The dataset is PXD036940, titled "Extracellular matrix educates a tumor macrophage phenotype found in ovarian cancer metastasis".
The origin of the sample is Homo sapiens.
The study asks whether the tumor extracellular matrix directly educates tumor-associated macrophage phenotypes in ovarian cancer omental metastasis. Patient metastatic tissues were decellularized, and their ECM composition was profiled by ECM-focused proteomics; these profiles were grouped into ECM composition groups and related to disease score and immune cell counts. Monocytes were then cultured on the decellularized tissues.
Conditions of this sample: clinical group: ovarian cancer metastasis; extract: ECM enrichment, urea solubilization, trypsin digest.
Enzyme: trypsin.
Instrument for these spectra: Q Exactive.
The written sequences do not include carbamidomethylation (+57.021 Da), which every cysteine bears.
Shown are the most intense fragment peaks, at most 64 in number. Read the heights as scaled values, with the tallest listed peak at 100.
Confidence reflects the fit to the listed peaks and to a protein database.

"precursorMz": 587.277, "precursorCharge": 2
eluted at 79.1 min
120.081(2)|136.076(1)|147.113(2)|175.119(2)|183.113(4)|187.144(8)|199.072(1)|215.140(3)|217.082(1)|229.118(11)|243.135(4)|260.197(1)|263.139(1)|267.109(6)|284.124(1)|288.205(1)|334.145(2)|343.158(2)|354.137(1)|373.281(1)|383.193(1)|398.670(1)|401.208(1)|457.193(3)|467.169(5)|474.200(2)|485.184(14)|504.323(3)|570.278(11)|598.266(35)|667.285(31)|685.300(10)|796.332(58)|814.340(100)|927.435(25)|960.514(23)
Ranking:
#1 HESMISELEV - very high, 99%
Modified residues: none | Elemental formula: C49H80N12O19S | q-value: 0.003 | Measured neutral mass: 1172.539 Da | Termini: one end was not made by the enzyme
Peak labels: 267.109 b2 | 354.137 b3 | 485.184 b4 | 598.266 b5 | 685.300 b6 | 343.158 b6(2+) | 814.340 b7 | 927.435 b8 | 229.118 y2-H2O | 467.169 b4-H2O | 667.285 b6-H2O | 334.145 b6-H2O(2+) | 796.332 b7-H2O | 398.670 b7-H2O(2+) | 199.072 int(ES-H2O) | 215.140 int(EL-CO) | 217.082 int(ES) | 243.135 int(EL)